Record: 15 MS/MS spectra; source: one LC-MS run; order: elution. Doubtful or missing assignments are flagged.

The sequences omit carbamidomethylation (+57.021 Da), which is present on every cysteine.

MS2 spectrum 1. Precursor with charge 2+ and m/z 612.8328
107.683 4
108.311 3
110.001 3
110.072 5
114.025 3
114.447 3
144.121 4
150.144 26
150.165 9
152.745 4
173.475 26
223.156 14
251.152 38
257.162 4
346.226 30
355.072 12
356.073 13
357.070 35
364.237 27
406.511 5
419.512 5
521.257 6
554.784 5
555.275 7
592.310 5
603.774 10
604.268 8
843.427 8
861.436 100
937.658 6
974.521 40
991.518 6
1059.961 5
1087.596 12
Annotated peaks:
y(5): 521.257
y(9): 861.436
y(10) +I: 974.521
y(11) +L: 1087.596
b(2) +HL: 251.152
b(3) +I: 364.237
b(10): 991.518
y(9)-H2O: 843.427
b(3)-H2O: 346.226
a(2): 223.156
imm. H: 110.072
First choice: HLIPTAATGESK (confidence 90%)

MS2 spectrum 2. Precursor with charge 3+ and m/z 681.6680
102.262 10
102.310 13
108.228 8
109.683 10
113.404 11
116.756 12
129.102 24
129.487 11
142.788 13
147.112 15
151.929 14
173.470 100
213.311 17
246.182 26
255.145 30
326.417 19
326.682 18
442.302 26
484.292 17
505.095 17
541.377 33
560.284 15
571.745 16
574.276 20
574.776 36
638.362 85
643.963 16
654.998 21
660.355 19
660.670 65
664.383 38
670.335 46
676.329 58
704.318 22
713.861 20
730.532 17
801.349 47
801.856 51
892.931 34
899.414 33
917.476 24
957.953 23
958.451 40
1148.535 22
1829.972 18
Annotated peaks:
y(1) +K: 147.112
y(2) +V: 246.182
y(4) +PV: 442.302
y(5) +V: 541.377
y(8) +NM[Oxidation]D: 917.476
y(12)++: 670.335
y(13)++ +S: 713.861
y(17)++: 957.953
b(6): 704.318
b(14)++: 801.349
b(16)++ +PV: 899.414
y(1)-H2O: 129.102
a(6): 676.329
b(14)++ isotope: 801.856
y(17)++ isotope: 958.451
First choice: KMEDLSPSTHNM[Oxidation]DVPVVK (confidence 90%)

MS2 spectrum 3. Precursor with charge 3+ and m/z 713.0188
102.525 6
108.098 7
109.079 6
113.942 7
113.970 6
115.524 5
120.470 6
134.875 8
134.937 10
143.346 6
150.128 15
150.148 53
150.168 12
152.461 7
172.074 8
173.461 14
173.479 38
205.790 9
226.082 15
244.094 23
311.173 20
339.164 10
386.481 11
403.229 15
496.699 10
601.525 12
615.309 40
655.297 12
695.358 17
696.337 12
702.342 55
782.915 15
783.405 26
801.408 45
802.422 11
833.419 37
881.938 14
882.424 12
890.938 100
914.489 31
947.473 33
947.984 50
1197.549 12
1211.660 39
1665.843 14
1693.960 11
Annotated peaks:
y(5): 403.229
y(7) +PD: 615.309
y(8) +S: 702.342
y(9) +V: 801.408
y(10) +I: 914.489
y(13) +PTV: 1211.660
y(17): 1665.843
y(17)++: 833.419
y(18)++ +D: 890.938
y(19)++ +I: 947.473
b(2) +EN: 244.094
y(9)-H2O: 783.405
y(18)-H2O++: 881.938
y(18)-NH3++: 882.424
b(2)-H2O: 226.082
b(3)-H2O: 339.164
First choice: ENIDTDTHPTVIVSPDAGGAK (confidence 99%)

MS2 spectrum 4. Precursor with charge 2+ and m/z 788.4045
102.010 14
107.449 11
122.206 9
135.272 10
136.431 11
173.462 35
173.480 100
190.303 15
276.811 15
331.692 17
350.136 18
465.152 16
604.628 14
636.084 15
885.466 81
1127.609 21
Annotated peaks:
y(9): 885.466
y(11) +NK: 1127.609
b(3) +SFD: 350.136
First choice: SFDVNKPGAGVEDLK (confidence 60%) / other (confidence 40%)

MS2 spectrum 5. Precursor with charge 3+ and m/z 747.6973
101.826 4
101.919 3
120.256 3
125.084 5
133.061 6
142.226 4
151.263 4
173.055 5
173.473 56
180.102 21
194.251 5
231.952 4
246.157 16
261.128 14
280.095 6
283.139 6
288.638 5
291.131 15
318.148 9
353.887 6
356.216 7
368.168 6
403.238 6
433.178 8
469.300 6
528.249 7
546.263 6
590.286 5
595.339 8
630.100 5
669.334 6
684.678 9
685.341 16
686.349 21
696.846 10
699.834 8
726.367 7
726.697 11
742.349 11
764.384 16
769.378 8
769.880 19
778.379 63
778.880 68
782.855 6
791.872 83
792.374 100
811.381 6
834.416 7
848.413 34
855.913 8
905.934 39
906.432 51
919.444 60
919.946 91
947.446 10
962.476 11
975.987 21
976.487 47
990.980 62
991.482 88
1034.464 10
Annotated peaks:
y(2) +AR: 246.157
y(5) +QTD: 590.286
y(8) +HGY: 947.446
y(9) +S: 1034.464
y(13)++: 699.834
y(15)++ +PS: 791.872
y(16)++ +L: 848.413
y(17)++ +D: 905.934
y(18)++ +L: 962.476
y(19)++ +G: 990.980
b(2) +LM[Oxidation]: 261.128
b(3) +G: 318.148
b(5) +LD: 546.263
y(6)-H2O++: 368.168
y(7)-H2O: 792.374
y(15)-H2O++: 782.855
b(5)-H2O: 528.249
p-CH4SO+++: 726.367
int M[Oxidation]GLD: 433.178
p-CH4SO+++ isotope: 726.697
y(17)++ isotope: 906.432
y(19)++ isotope: 991.482
First choice: LM[Oxidation]GLDLPSGGHLSHGYQTDAR (confidence 99%)

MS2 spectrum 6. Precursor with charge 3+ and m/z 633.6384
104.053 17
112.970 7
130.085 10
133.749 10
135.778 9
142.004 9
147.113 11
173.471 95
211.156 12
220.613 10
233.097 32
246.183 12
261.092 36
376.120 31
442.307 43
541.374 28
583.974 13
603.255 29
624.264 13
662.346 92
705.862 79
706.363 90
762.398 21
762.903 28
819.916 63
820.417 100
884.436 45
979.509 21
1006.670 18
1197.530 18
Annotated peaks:
y(1) +K: 147.113
y(2) +V: 246.183
y(4) +PV: 442.307
y(5) +V: 541.374
y(12)++: 662.346
y(13)++ +S: 705.862
y(14)++ +L: 762.398
y(15)++ +D: 819.916
y(16)++ +E: 884.436
b(2) +ME: 261.092
b(3) +D: 376.120
y(1)-NH3: 130.085
a(2): 233.097
imm. M: 104.053
y(13)++ isotope: 706.363
y(14)++ isotope: 762.903
y(15)++ isotope: 820.417
First choice: MEDLSPSTHNMDVPVVK (confidence 99%)

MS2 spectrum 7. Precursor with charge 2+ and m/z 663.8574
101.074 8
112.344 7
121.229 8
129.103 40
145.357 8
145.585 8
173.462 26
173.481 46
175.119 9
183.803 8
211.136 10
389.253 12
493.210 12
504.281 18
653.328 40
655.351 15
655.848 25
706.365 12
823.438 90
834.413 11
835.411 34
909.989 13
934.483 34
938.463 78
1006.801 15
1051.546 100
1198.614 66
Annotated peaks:
y(1) +R: 175.119
y(5): 653.328
y(7) +GI: 823.438
y(8) +D: 938.463
y(9) +L: 1051.546
y(10) +F: 1198.614
b(3) +KFL: 389.253
b(4) +D: 504.281
p-NH3++: 655.351
First choice: KFLDGIYVSER (confidence 99%)

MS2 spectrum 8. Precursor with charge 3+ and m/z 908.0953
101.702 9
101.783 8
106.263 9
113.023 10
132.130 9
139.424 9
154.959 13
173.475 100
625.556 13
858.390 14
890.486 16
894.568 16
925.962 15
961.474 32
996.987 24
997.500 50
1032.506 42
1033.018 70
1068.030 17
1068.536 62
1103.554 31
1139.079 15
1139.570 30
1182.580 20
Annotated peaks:
y(17)++: 925.962
y(18)++ +A: 961.474
y(19)++ +A: 996.987
y(20)++ +A: 1032.506
y(21)++ +A: 1068.030
y(22)++ +A: 1103.554
y(23)++ +A: 1139.079
y(24)++ +S: 1182.580
First choice: DNESAAAAAAAAAAGFRPNEQQHPSNR (confidence 90%)

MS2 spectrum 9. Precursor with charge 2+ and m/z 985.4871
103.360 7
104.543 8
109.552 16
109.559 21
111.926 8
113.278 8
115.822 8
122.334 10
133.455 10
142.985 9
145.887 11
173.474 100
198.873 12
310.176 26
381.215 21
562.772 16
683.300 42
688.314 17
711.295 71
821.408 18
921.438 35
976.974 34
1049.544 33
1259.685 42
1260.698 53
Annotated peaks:
y(2) +YK: 310.176
y(3) +A: 381.215
y(9): 1049.544
y(11) +PI: 1259.685
b(6): 711.295
b(8) +PI: 921.438
b(12)++: 688.314
a(6): 683.300
p-NH3++: 976.974
y(11) isotope: 1260.698
First choice: TVEEDHPIPEEVLTAYK (confidence 90%)

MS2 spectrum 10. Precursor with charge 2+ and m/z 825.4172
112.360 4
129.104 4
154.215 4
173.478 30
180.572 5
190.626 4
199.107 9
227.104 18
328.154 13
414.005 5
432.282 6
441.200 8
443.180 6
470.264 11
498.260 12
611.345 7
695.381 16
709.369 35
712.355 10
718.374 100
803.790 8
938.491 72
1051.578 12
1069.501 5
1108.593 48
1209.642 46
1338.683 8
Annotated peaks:
y(4): 432.282
y(8): 938.491
y(9) +I: 1051.578
y(10) +G: 1108.593
y(11) +T: 1209.642
y(12) +E: 1338.683
y(13)++ +P: 718.374
b(4): 441.200
b(7) +TGI: 712.355
y(1)-H2O: 129.104
y(13)-H2O++: 709.369
int PE-CO: 199.107
int PE: 227.104
int PET: 328.154
int DPET: 443.180
int PETGI: 498.260
int PETGII: 611.345
First choice: VDPETGIIDYDTLAK (confidence 99%)

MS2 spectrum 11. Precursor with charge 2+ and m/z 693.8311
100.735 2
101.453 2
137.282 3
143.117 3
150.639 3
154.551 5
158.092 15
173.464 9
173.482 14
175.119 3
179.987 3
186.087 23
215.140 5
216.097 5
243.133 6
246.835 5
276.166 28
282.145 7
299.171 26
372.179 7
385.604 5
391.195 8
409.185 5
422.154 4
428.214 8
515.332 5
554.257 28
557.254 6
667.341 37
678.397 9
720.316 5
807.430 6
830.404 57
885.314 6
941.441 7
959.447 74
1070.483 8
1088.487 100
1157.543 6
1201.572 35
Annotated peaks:
y(1) +R: 175.119
y(2) +T: 276.166
y(3) +D: 391.195
y(4) +Y: 554.257
y(5) +I: 667.341
y(6) +Y: 830.404
y(7) +E: 959.447
y(8) +E: 1088.487
y(9) +L: 1201.572
b(2) +NA: 186.087
b(3) +L: 299.171
b(4) +E: 428.214
b(5) +E: 557.254
b(6) +Y: 720.316
y(7)-H2O: 941.441
y(8)-H2O: 1070.483
b(3)-NH3: 282.145
a(2): 158.092
int LE-CO: 215.140
int LE: 243.133
int LEE: 372.179
int EEY: 422.154
First choice: NALEEYIYDTR (confidence 99%)

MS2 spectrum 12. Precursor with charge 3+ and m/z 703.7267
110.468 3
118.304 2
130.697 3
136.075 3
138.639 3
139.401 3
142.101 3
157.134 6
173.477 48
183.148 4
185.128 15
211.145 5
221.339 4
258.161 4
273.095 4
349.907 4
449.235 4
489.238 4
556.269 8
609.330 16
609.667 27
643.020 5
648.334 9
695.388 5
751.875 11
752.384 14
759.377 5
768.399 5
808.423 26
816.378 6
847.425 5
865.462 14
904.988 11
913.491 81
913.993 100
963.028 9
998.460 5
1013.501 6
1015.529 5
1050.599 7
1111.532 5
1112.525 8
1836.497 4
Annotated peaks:
y(5): 449.235
y(7) +AQ: 648.334
y(9) +AQ: 847.425
y(15)++: 751.875
y(16)++ +L: 808.423
y(18)++ +PI: 913.491
y(18)+++: 609.330
y(19)++ +V: 963.028
b(2) +AI: 185.128
b(10): 1050.599
y(18)-NH3++: 904.988
a(2): 157.134
y(18)+++ isotope: 609.667
y(18)++ isotope: 913.993
First choice: AIVPILGDRDVLAQAQSGTGK (confidence 90%)

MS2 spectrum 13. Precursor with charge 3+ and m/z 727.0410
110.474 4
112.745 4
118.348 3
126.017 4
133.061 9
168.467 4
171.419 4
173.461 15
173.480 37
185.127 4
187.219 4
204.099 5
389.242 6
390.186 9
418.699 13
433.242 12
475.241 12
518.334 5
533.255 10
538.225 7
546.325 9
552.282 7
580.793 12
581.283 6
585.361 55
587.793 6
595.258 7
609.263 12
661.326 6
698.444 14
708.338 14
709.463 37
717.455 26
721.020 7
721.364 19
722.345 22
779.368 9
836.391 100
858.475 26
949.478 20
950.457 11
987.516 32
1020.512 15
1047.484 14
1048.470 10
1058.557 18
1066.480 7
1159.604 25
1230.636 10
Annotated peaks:
y(3) +LEK: 389.242
y(5) +PV: 585.361
y(6) +I: 698.444
y(7) +C: 858.475
y(8) +E: 987.516
y(9) +A: 1058.557
y(10) +T: 1159.604
y(11) +A: 1230.636
b(5): 538.225
b(6) +A: 609.263
b(7) +L: 722.345
b(8) +G: 779.368
b(8)++: 390.186
b(9) +G: 836.391
b(9)++: 418.699
b(10) +I: 949.478
b(10)++: 475.241
b(11) +A: 1020.512
b(14)++ +TAE: 661.326
b(12)-H2O++: 552.282
b(13)-H2O++: 587.793
p-NH3+++: 721.364
int AL: 185.127
First choice: HEAAEALGGIATAECIPVLEK (confidence 99%)

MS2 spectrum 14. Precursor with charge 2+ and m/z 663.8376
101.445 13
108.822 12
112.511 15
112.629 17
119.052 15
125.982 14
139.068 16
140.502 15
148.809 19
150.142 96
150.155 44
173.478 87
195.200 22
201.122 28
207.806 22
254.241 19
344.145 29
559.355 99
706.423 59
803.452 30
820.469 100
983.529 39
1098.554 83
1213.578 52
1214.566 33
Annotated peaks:
y(5): 559.355
y(6) +F: 706.423
y(7) +N: 820.469
y(8) +Y: 983.529
y(9) +D: 1098.554
y(10) +D: 1213.578
b(3) +IDD: 344.145
a(2): 201.122
First choice: IDDYNFGTLLR (confidence 99%)

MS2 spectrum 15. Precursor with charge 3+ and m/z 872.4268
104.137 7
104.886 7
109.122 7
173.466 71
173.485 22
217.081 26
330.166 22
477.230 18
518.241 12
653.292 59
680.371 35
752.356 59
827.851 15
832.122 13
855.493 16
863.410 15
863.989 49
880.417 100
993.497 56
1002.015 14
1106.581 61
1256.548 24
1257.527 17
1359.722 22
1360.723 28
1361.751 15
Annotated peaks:
y(5): 653.292
y(6) +V: 752.356
y(7) +Q: 880.417
y(8) +I: 993.497
y(9) +L: 1106.581
y(12) +PGV: 1359.722
y(12)++: 680.371
b(2) +SE: 217.081
b(3) +I: 330.166
b(4) +F: 477.230
b(11): 1256.548
y(12) isotope: 1360.723
First choice: SEIFSTYADNQPGVLIQVYEGER (confidence 90%)

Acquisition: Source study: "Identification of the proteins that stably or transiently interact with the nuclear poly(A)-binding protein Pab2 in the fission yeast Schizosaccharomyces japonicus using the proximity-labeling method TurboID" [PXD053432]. Species sampled: Schizosaccharomyces japonicus. The study asks which proteins stably or transiently associate with the nuclear poly(A)-binding protein Pab2 in fission yeast Schizosaccharomyces japonicus, as part of work on Pab2's role in centromeric heterochromatin. Biotinylated proteins from a strain expressing Pab2-TurboID were compared with those from the untagged parental strain. The sample: material: vegetative cells; genotype: parental strain (untagged); treatment: no bait (parental control); extract: streptavidin enrichment of biotinylated proteins. Enzyme used for proteolysis: trypsin. The instrument in this experiment was Orbitrap Fusion; ions were fragmented by HCD.